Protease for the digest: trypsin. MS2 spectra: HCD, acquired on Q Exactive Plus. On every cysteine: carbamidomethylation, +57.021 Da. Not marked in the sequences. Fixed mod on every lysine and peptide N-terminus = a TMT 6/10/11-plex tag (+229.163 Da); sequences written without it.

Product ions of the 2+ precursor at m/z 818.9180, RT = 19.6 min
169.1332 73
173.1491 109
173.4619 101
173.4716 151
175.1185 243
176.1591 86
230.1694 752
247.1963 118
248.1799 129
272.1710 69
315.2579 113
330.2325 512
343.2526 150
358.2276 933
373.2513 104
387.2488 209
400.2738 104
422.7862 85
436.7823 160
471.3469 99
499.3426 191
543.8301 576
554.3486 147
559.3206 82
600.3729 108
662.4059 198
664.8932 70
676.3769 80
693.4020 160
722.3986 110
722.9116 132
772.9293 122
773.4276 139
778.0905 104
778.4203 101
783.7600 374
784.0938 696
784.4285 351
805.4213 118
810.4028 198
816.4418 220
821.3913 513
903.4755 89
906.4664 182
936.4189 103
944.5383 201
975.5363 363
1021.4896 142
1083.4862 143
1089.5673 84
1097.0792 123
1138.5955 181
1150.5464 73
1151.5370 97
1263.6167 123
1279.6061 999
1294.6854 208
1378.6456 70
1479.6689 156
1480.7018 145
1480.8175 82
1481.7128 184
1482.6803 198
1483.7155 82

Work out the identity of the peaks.
175.1185 (y1+), 230.1694 (intact tag), 330.2325 (a1+), 358.2276 (b1+), 554.3486 (b3+), 810.4028 (parent-NH3++), 816.4418 (b5+), 821.3913 (y7+), 903.4755 (b6+), 936.4189 (y8+), 1083.4862 (y9+), 1089.5673 (b8+), 1279.6061 (y11+)

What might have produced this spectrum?
QPVFDSVSNQMR
Reliability: 99%

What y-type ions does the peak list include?
y1, y7, y8, y9 and y11.